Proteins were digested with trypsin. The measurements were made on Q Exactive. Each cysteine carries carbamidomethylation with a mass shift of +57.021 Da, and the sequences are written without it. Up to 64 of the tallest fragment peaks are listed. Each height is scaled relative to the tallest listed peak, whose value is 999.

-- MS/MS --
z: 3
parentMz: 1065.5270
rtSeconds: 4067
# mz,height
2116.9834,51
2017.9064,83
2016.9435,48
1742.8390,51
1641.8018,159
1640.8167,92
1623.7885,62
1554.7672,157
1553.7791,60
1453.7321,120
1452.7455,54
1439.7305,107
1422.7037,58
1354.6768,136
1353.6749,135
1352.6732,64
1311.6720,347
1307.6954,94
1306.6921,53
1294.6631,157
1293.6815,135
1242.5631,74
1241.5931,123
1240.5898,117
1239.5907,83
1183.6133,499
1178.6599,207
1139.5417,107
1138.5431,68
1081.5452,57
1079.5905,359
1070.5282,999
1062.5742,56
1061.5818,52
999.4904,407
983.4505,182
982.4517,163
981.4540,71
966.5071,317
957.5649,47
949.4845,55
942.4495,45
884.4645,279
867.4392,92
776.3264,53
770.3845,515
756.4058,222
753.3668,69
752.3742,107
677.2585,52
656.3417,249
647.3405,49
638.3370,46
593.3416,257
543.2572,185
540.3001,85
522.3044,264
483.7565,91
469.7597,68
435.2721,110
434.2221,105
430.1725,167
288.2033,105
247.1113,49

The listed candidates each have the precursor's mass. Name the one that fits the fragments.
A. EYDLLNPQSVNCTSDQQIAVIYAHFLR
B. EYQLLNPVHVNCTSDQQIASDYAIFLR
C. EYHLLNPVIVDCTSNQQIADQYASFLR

C: EYHLLNPVIVDCTSNQQIADQYASFLR.

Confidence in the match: 0.99
Ions assigned:
- y2, 288.2033
- y3, 435.2721
- y4, 522.3044
- y5, 593.3416
- y6, 756.4058
- y7, 884.4645
- y8, 999.4904
- y9, 1070.5282
- y10, 1183.6133
- y11, 1311.6720
- y12, 1439.7305
- y13, 1553.7791
- y14, 1640.8167
- b3, 430.1725
- b4, 543.2572
- b5, 656.3417
- b6, 770.3845
- b7, 867.4392
- b7 2+, 434.2221
- b8, 966.5071
- b8 2+, 483.7565
- b9, 1079.5905
- b9 2+, 540.3001
- b10, 1178.6599
- b11, 1293.6815
- b11 2+, 647.3405
- b13, 1554.7672
- b14, 1641.8018
- b16 2+, 942.4495
- y12-NH3, 1422.7037
- b5-H2O, 638.3370
- b6-H2O, 752.3742
- b8-NH3, 949.4845
- b9-H2O, 1061.5818
- b14-H2O, 1623.7885
- b6-H2O isotope, 753.3668
- b9-H2O isotope, 1062.5742